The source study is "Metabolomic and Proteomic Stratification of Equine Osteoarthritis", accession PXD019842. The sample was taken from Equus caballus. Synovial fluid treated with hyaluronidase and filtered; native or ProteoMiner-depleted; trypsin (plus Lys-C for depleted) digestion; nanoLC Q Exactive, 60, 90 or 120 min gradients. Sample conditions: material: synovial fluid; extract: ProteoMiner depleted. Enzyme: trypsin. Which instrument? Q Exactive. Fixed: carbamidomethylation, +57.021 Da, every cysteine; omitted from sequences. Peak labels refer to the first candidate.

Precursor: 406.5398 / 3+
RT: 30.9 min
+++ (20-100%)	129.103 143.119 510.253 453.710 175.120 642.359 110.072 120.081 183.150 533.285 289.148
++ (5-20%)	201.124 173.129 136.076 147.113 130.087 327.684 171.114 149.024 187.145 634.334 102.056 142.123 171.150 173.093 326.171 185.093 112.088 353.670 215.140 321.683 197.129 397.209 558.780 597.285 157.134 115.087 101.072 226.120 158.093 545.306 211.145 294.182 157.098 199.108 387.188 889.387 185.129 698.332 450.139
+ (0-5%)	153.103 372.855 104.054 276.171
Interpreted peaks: 102.056 (E immonium); 104.054 (M immonium); 112.088 (R-NH3 immonium); 158.093 (y1-NH3); 171.114 (a2); 175.120 (y1); 199.108 (b2); 289.148 (y4^2+); 294.182 (b3-H2O); 353.670 (y5^2+); 372.855 (y9^3+); 453.710 (y7^2+); 510.253 (y8^2+); 558.780 (y9^2+); 889.387 (y7-NH3)
Sequence: TPLAEEMRDR
Estimated probability: 99%
PTMs: none; Theoretical neutral mass: 1216.5870 Da; Error: +8.6 ppm; Explained intensity: 31%; Backbone bonds with an ion: 6 of 9; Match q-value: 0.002; Organism: Equus caballus; Order taken from the database: A4-E5, M7-D9